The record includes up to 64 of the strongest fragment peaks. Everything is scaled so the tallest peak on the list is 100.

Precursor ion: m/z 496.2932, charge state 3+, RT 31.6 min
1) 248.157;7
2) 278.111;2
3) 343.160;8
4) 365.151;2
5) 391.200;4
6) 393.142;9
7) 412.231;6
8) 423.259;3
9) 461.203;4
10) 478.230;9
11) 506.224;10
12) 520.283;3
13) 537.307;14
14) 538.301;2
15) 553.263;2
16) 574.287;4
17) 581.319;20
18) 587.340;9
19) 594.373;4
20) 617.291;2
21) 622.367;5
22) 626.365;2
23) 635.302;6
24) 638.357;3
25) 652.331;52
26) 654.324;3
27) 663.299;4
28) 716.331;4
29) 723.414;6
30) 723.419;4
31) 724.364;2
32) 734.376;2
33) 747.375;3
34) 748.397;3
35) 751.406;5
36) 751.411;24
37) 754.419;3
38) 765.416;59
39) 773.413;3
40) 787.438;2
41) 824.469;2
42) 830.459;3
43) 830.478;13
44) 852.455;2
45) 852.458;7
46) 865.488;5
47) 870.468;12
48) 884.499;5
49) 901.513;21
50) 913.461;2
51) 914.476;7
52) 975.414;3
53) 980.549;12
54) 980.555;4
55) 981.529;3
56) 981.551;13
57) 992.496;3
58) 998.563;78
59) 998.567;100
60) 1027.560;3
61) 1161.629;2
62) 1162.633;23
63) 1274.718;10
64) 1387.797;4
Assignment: VIIYPASRPLETK
Probability: 99%
Competing matches: none
PTMs: none
Chemical formula: C69H115N17O19
Calculated mass: 1485.8555 Da
Precursor error: +1.5 ppm
Backbone bonds with an ion: 8 of 12
Stretches of unproven order: S7-R8, P9-E11, T12-K13
Explained peaks:
mz,ion
998.563,y9
901.513,y8
581.319,y10++
830.478,y7
1274.718,y11
587.340,y5
248.157,y2
412.231,internal PASR
622.367,internal PASRPL
1387.797,y12
980.555,b9-NH3
981.529,y9-NH3
1161.629,y10

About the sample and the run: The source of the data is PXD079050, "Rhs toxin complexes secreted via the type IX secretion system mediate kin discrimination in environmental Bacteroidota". The specimen is from Chryseobacterium nematophagum. Sample details: material: culture supernatant (secreted proteins); time: overnight culture; extract: TCA precipitation. Proteins were digested with trypsin. Instrument for these spectra: timsTOF HT.